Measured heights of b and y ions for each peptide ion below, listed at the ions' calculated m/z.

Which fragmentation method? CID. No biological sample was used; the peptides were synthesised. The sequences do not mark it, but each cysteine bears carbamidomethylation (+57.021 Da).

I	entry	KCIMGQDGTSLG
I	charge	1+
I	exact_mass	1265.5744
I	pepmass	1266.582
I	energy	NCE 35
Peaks
{377.203, 1} y4
{402.217, 1} b3
{434.225, 1} y5
{533.257, 5} b4
{549.251, 1} y6
{590.279, 7} b5
{677.310, 2} y7
{718.337, 15} b6
{734.332, 6} y8
{833.364, 79} b7
{865.372, 9} y9
{890.386, 6} b8
{978.456, 4} y10
{991.434, 29} b9
{1078.466, 25} b10
{1138.487, 10} y11
{1191.550, 100} b11

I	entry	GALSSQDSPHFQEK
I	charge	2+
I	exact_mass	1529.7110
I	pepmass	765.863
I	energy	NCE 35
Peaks
{242.150, 2} b3
{276.155, 10} y2
{329.182, 17} b4
{404.214, 17} y3
{416.214, 5} b5
{494.230, 1} y8²⁺
{544.273, 5} b6
{551.282, 54} y4
{558.259, 2} y9²⁺
{564.259, 1} b11²⁺
{601.775, 29} y10²⁺
{628.289, 3} b12²⁺
{645.291, 73} y11²⁺
{659.299, 30} b7
{688.341, 24} y5
{692.810, 22} b13²⁺
{701.833, 63} y12²⁺
{737.352, 4} y13²⁺
{746.332, 21} b8
{785.394, 95} y6
{843.384, 3} b9
{872.426, 100} y7
{980.443, 47} b10
{987.453, 67} y8
{1115.512, 26} y9
{1127.512, 51} b11
{1202.544, 34} y10
{1255.570, 24} b12
{1289.576, 24} y11
{1384.613, 20} b13
{1402.660, 4} y12

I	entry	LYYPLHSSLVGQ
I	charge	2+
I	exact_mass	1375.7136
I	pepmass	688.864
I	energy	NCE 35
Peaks
{204.098, 11} y2
{277.155, 24} b2
{303.166, 8} y3
{364.190, 1} y7²⁺
{394.211, 1} b6²⁺
{416.250, 5} y4
{437.727, 1} b7²⁺
{440.218, 17} b3
{469.259, 3} y9²⁺
{481.243, 1} b8²⁺
{503.282, 2} y5
{537.271, 2} b4
{537.785, 2} b9²⁺
{550.790, 56} y10²⁺
{587.319, 6} b10²⁺
{590.314, 6} y6
{615.830, 5} b11²⁺
{632.322, 4} y11²⁺
{650.355, 4} b5
{727.373, 7} y7
{787.414, 7} b6
{840.457, 2} y8
{874.446, 2} b7
{937.510, 100} y9
{961.478, 10} b8
{1074.562, 30} b9
{1100.573, 41} y10
{1173.630, 89} b10
{1230.652, 24} b11
{1263.637, 1} y11

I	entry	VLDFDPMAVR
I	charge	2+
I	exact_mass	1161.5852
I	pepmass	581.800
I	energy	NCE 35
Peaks
{175.119, 2} y1
{213.160, 18} b2
{274.187, 4} y2
{287.163, 1} y5²⁺
{328.187, 18} b3
{344.676, 1} y6²⁺
{345.224, 3} y3
{418.210, 1} y7²⁺
{475.255, 10} b4
{475.724, 10} y8²⁺
{476.265, 5} y4
{532.266, 10} y9²⁺
{573.318, 62} y5
{590.282, 14} b5
{687.335, 1} b6
{688.345, 30} y6
{818.375, 2} b7
{835.413, 29} y7
{889.412, 4} b8
{950.440, 100} y8
{988.481, 6} b9
{1063.524, 3} y9

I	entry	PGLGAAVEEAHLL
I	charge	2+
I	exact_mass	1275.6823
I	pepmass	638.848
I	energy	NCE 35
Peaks
{245.186, 4} y2
{268.166, 5} b3
{325.187, 4} b4
{356.187, 1} y6²⁺
{382.245, 8} y3
{396.224, 11} b5
{441.240, 1} y8²⁺
{453.282, 10} y4
{467.261, 15} b6
{476.759, 1} y9²⁺
{505.269, 1} y10²⁺
{516.759, 100} b11²⁺
{566.330, 23} b7
{573.301, 85} b12²⁺
{582.325, 31} y5
{590.322, 4} y12²⁺
{695.372, 9} b8
{711.367, 28} y6
{810.436, 24} y7
{824.415, 13} b9
{881.473, 27} y8
{895.452, 16} b10
{952.510, 7} y9
{1009.531, 19} y10
{1032.511, 19} b11
{1122.615, 5} y11
{1145.595, 2} b12
{1179.637, 5} y12

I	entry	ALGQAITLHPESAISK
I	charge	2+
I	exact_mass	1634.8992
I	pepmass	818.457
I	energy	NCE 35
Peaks
{234.145, 2} y2
{242.150, 1} b3
{347.229, 3} y3
{370.208, 5} b4
{418.266, 7} y4
{441.246, 10} b5
{453.264, 2} b9²⁺
{491.272, 1} y9²⁺
{505.298, 10} y5
{541.796, 3} y10²⁺
{554.330, 10} b6
{566.311, 3} b11²⁺
{598.338, 4} y11²⁺
{633.856, 15} y12²⁺
{634.341, 15} y6
{645.346, 3} b13²⁺
{655.377, 8} b7
{697.886, 6} y13²⁺
{701.888, 2} b14²⁺
{726.396, 45} y14²⁺
{731.393, 100} y7
{745.404, 6} b15²⁺
{768.461, 13} b8
{782.938, 6} y15²⁺
{868.452, 87} y8
{905.520, 65} b9
{981.536, 33} y9
{1002.573, 1} b10
{1082.584, 95} y10
{1131.616, 8} b11
{1195.668, 35} y11
{1218.648, 9} b12
{1266.705, 20} y12
{1289.685, 6} b13
{1394.764, 1} y13
{1402.769, 21} b14
{1451.785, 2} y14
{1489.801, 6} b15

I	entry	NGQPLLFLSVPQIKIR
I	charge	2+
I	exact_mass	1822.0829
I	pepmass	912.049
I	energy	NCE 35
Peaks
{288.203, 1} y2
{300.130, 3} b3
{397.183, 1} b4
{416.298, 4} y3
{510.267, 2} b5
{527.343, 1} y9²⁺
{529.382, 2} y4
{600.877, 1} y10²⁺
{623.351, 8} b6
{657.419, 5} y11²⁺
{657.441, 5} y5
{713.961, 2} y12²⁺
{754.493, 83} y6
{762.487, 100} y13²⁺
{768.451, 3} b14²⁺
{770.420, 9} b7
{826.517, 6} y14²⁺
{853.562, 29} y7
{883.504, 43} b8
{940.594, 45} y8
{970.536, 4} b9
{1053.678, 39} y9
{1069.604, 4} b10
{1166.657, 2} b11
{1200.746, 45} y10
{1294.715, 1} b12
{1313.830, 13} y11
{1407.799, 1} b13
{1426.914, 3} y12
{1523.967, 22} y13
{1535.894, 1} b14
{1648.979, 3} b15
{1652.026, 1} y14

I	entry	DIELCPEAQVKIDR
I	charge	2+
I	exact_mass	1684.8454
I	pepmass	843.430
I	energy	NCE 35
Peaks
{290.146, 2} y2
{358.161, 14} b3
{403.230, 6} y3
{415.248, 1} y7²⁺
{471.245, 11} b4
{479.769, 1} y8²⁺
{528.296, 7} y9²⁺
{531.325, 7} y4
{608.311, 14} y10²⁺
{630.393, 5} y5
{631.276, 8} b5
{642.319, 1} b11²⁺
{664.853, 18} y11²⁺
{698.861, 1} b12²⁺
{728.328, 1} b6
{729.375, 14} y12²⁺
{758.452, 6} y6
{785.917, 22} y13²⁺
{829.489, 10} y7
{857.371, 1} b7
{928.408, 1} b8
{958.532, 3} y8
{1055.584, 100} y9
{1056.467, 37} b9
{1155.535, 4} b10
{1215.615, 32} y10
{1283.630, 1} b11
{1328.699, 4} y11
{1396.714, 3} b12
{1457.742, 2} y12
{1511.741, 7} b13

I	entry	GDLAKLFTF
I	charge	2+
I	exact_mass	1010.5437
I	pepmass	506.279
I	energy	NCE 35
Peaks
{166.086, 37} y1
{173.056, 4} b2
{243.140, 1} b5²⁺
{267.134, 53} y2
{286.140, 33} b3
{328.194, 1} y5²⁺
{357.177, 35} b4
{414.202, 23} y3
{420.255, 100} y7²⁺
{423.740, 7} b8²⁺
{477.768, 2} y8²⁺
{485.272, 15} b5
{527.286, 16} y4
{598.356, 22} b6
{655.381, 81} y5
{726.419, 90} y6
{745.424, 66} b7
{839.503, 17} y7
{846.472, 84} b8
{954.529, 1} y8